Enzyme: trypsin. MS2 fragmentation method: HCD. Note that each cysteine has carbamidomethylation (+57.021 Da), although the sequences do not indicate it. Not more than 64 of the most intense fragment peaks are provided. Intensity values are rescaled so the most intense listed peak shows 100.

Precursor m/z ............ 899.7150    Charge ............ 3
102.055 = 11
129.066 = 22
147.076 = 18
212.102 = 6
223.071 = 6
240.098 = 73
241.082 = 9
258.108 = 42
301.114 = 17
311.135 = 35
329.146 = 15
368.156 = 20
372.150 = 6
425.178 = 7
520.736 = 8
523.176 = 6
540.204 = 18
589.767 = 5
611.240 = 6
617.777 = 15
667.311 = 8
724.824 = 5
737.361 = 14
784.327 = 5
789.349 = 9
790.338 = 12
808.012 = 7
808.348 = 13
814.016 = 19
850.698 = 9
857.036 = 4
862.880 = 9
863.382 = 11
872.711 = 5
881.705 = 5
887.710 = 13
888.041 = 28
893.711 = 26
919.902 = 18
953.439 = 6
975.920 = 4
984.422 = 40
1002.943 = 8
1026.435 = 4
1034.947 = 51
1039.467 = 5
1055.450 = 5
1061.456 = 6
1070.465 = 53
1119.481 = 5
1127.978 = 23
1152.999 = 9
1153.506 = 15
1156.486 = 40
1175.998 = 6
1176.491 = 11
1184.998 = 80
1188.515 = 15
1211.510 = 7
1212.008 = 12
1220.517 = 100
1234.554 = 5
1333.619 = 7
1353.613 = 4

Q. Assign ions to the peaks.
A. 737.36 is y_6, 953.44 is y_8 +TD, 520.74 is y_9++ +S, 1234.55 is y_11 +GH, 617.78 is y_11++, 1333.62 is y_12 +V, 667.31 is y_12++, 724.82 is y_13++ +D, 789.35 is y_14++ +E, 862.88 is y_15++ +F, 919.90 is y_16++ +N, 984.42 is y_17++ +E, 1034.95 is y_18++ +T, 1070.47 is y_19++ +A, 1127.98 is y_20++ +D, 1156.49 is y_21++ +G, 1185.00 is y_22++ +G, 790.34 is y_22+++, 1220.52 is y_23++ +A, 814.02 is y_23+++, 258.11 is b_2 +EQ, 329.15 is b_3 +A, 1002.94 is y_18-CH4SO++, 1026.44 is y_18-NH3++, 1061.46 is y_19-H2O++, 1153.00 is y_22-CH4SO++, 1176.00 is y_22-H2O++, 1176.49 is y_22-NH3++, 1188.52 is y_23-CH4SO++, 1211.51 is y_23-H2O++, 1212.01 is y_23-NH3++, 240.10 is b_2-H2O, 241.08 is b_2-NH3, 311.14 is b_3-H2O, 368.16 is b_4-H2O, 425.18 is b_5-H2O, 540.20 is b_6-H2O, 611.24 is b_7-H2O, 102.06 is a_1, 893.71 is precursor-H2O+++, 129.07 is int. AG, 301.11 is int. AGGD, 863.38 is y_15++ M+1, 1153.51 is y_22-CH4SO++ M+1

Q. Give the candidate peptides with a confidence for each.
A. {"EQAGGDATENFEDVGHSTDAREM[+15.9949]SK": "99%"}